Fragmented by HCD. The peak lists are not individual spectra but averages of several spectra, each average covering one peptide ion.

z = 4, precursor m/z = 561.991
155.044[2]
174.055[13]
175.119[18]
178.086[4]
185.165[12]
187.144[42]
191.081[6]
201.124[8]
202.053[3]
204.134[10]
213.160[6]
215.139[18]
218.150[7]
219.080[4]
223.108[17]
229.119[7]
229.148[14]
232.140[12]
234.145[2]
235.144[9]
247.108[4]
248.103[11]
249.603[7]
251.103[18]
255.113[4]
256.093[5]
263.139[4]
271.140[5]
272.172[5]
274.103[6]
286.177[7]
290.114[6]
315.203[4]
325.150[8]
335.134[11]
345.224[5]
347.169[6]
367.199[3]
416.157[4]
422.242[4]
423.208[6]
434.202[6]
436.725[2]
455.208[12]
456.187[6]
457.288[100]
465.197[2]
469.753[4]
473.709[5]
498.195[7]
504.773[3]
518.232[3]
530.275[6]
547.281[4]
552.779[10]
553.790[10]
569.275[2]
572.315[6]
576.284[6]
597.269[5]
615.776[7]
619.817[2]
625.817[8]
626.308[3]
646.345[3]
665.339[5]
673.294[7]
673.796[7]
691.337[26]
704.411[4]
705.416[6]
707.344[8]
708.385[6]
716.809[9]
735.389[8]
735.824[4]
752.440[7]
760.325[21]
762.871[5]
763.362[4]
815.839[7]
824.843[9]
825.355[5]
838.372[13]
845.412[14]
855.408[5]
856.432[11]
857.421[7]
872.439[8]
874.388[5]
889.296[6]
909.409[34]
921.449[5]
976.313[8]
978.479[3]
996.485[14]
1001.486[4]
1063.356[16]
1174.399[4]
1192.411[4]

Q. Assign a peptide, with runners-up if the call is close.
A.
- YSGW(kyn)VESSDNDEHYDPGKR, 99%

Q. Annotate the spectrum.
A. y1 at 175.119, a2 at 223.108, y4(2+) at 229.148, b2 at 251.103, b3-H2O at 290.114, SGW(kyn) internal at 335.134, GW(kyn)V internal at 347.169, HYD internal at 416.157, SGW(kyn)V internal at 434.202, y7(2+) at 436.725, y4 at 457.288, b4 at 498.195, a5 at 569.275, y5 at 572.315, b5 at 597.269, y10(2+) at 615.776, y11(2+) at 673.294, y11(2+) 13C at 673.796, y12(2+) at 716.809, y13(2+) at 760.325, y14-H2O(2+) at 815.839, y14(2+) at 824.843, y14(2+) 13C at 825.355, y7-NH3 at 855.408, y7 at 872.439, y15(2+) at 874.388, y8 at 1001.486

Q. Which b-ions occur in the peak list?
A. b2, b4 and b5.

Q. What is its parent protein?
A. Protease 7 (ompT, P09169), residues 220 to 238.

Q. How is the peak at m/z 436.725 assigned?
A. Ion y7(2+) is the peak at m/z 436.725: the last 7 residues (HYDPGKR), charge 2+.